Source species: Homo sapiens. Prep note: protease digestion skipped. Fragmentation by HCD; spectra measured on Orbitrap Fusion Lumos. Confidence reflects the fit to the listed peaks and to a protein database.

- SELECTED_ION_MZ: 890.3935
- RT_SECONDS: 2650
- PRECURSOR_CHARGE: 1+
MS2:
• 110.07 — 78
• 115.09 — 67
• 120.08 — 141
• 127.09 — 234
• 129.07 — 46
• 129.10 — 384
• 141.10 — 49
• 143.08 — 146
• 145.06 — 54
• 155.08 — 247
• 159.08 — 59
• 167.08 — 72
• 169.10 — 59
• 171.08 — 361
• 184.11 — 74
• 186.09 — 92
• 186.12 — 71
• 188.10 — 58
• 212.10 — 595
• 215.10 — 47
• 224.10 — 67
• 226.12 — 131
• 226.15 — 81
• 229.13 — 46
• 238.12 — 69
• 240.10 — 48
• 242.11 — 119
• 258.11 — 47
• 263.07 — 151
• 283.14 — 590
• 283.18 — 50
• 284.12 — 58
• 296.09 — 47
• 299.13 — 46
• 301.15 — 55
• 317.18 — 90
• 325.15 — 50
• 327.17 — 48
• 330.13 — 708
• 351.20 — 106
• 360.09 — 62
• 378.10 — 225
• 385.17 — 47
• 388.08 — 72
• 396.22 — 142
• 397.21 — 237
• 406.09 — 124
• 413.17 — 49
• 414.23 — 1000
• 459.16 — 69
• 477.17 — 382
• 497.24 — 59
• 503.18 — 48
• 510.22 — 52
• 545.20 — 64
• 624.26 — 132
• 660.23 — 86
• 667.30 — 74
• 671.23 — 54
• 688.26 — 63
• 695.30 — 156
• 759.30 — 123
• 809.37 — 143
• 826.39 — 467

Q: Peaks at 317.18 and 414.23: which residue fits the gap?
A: Taking the difference yields 97.05, in agreement with proline (P), residue mass 97.05.

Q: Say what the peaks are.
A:
y3 +NAL: 317.18
y4 +P: 414.23
b2 +VD: 215.10
b3 +D: 330.13
b4 +M[Oxidation]: 477.17
b6 +PN: 688.26
b7 +A: 759.30
y4-H2O: 396.22
y4-NH3: 397.21
b4-CH4SO: 413.17
b4-H2O: 459.16
b5-CH4SO: 510.22
b6-CH4SO: 624.26
b6-NH3: 671.23
b7-CH4SO: 695.30
precursor-CH4SO: 826.39
internal-PNA: 283.14
internal-DDM[Oxidation]: 378.10

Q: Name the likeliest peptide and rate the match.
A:
- VDDM[Oxidation]PNAL - 99%

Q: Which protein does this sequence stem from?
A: Hemoglobin subunit alpha (HBA1, P69905), residues 74 to 81.